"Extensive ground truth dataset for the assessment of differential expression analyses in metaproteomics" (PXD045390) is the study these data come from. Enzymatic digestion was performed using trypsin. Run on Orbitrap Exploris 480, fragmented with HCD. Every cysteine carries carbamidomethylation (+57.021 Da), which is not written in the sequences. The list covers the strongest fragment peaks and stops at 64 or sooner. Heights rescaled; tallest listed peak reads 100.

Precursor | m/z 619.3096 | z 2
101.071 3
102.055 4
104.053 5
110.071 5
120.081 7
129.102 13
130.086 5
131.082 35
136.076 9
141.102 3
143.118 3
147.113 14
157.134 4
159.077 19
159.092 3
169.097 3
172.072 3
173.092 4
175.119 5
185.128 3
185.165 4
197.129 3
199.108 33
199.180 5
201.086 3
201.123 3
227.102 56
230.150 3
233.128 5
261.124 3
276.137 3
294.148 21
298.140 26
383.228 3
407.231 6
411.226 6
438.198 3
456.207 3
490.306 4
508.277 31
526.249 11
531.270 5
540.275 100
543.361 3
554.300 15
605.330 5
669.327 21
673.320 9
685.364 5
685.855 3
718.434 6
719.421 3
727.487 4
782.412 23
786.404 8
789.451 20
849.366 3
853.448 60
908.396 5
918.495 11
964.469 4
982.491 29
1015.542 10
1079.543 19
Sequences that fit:
- SAPEALDFIM[Oxidation]K (prob. 99%)
PTMs: oxidation on M10 | Elemental formula: C55H88N12O18S | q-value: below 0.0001
Peak identities: y9++ (540.275); y7 (853.448); internal-PE (227.102); a2 (131.082); internal-PE-CO (199.108); y9-CH4SO++ (508.277); y8 (982.491); internal-APE (298.140); y6 (782.412); y5 (669.327); y2 (294.148); y7-CH4SO (789.451); y9 (1079.543); b2 (159.077); y4 (554.300); y1 (147.113); y1-H2O (129.102); internal-PEALD (526.249); y8-CH4SO (918.495); y9-CH4SO (1015.542); internal-PEALDF (673.320); immonium F (120.081); internal-PEAL (411.226); y3 (407.231); y1-NH3 (130.086); y5-CH4SO (605.330); y9-H2O++ (531.270); immonium M (104.053); y4-CH4SO (490.306); internal-AL-CO (157.134); immonium E (102.055); internal-EA-CO (173.092); y2-H2O (276.137); internal-EA (201.086); internal-AP (169.097); internal-AP-CO (141.102); internal-AL (185.128); b5 (456.207); y2-CH4SO (230.150); b5-H2O (438.198)